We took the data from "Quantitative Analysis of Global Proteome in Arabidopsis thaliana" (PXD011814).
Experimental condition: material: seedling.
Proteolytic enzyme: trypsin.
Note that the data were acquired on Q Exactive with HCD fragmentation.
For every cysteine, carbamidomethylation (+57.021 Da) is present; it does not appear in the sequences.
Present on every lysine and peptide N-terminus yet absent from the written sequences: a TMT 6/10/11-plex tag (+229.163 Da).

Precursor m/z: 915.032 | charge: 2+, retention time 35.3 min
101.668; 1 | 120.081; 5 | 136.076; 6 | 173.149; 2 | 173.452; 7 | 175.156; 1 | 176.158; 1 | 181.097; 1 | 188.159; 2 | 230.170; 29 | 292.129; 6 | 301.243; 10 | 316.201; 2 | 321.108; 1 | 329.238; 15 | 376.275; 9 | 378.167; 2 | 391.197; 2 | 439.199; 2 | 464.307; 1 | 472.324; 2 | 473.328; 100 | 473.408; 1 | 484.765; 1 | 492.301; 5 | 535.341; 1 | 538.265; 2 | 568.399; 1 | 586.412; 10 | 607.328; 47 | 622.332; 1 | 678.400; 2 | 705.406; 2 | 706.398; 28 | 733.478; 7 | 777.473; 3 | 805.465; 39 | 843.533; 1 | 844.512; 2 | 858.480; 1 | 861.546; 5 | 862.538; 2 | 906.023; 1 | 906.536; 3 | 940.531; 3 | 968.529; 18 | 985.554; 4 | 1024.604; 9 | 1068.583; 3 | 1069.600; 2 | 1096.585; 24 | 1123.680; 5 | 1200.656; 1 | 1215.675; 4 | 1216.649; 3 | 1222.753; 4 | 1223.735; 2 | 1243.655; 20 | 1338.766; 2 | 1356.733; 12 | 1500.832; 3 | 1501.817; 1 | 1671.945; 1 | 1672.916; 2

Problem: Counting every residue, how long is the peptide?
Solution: 11 amino acid residues.

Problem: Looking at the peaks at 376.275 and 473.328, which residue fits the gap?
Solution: The residue matching the gap of 97.053 is proline (P), residue mass 97.053.

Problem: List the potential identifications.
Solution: VYDVVYQFIPK (prob. 99%)

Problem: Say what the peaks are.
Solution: 473.328 [y2] | 607.328 [b3] | 805.465 [b5] | 230.170 [tag ion] | 706.398 [b4] | 1096.585 [b7] | 1243.655 [b8] | 968.529 [b6] | 329.238 [b1] | 1356.733 [b9] | 586.412 [y3] | 301.243 [a1] | 1024.604 [y6] | 376.275 [y1] | 733.478 [y4] | 136.076 [imm. Y] | 292.129 [internal YQ] | 492.301 [b2] | 861.546 [y5] | 1123.680 [y7] | 120.081 [imm. F] | 940.531 [a6] | 777.473 [a5] | 1500.832 [y10] | 844.512 [y5-NH3] | 439.199 [internal YQF] | 678.400 [a4] | 538.265 [internal VYQF] | 378.167 [internal YDV] | 391.197 [internal VYQ] | 464.307 [a2] | 568.399 [y3-H2O] | 906.023 [precursor-H2O^2+]

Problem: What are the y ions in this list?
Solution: y1, y2, y3, y4, y5, y6, y7 and y10.

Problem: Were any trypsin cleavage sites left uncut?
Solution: The peptide contains none.

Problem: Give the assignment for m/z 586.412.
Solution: The m/z 586.412 peak is y3, meaning the last 3 residues (IPK), charge 1+.

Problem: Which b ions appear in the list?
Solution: b1, b2, b3, b4, b5, b6, b7, b8 and b9.